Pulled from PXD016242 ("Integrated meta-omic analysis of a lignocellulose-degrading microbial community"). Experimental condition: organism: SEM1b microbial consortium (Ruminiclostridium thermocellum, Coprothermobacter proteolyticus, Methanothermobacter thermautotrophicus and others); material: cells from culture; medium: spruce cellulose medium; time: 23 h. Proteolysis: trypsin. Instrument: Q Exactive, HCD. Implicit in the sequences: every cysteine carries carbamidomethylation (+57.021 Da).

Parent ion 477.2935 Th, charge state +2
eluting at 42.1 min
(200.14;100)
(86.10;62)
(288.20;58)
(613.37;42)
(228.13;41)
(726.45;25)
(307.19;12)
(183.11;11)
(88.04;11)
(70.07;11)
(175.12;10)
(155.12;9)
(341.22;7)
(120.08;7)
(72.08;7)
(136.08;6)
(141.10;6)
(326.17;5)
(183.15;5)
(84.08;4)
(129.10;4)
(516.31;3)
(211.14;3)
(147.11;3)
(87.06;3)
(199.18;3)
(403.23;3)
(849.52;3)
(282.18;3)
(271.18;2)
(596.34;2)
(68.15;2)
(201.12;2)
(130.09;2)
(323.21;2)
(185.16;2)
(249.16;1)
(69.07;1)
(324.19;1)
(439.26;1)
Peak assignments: y1 at 175.12, y2 at 288.20, y3 at 403.23, y4 at 516.31, y5 at 613.37, y5²⁺ at 307.19, y6 at 726.45, b2 at 228.13, b3 at 341.22, y2-NH3 at 271.18, y5-NH3 at 596.34, b3-H2O at 323.21, b3-NH3 at 324.19, a1 at 87.06, a2 at 200.14, int LP-CO at 183.15, int LP at 211.14, int PLD at 326.17, int LPLD at 439.26, Imm-P at 70.07, Imm-L/I at 86.10, Imm-D at 88.04
Suggested sequence: NILPLDIR
Match confidence: secure
Mods: none
Theoretical neutral mass: 952.5706 Da
Mass error: +2.0 ppm
Backbone bonds with an ion: 6 of 7
Observed mass: 952.572 Da
Order taken from the database: N1-I2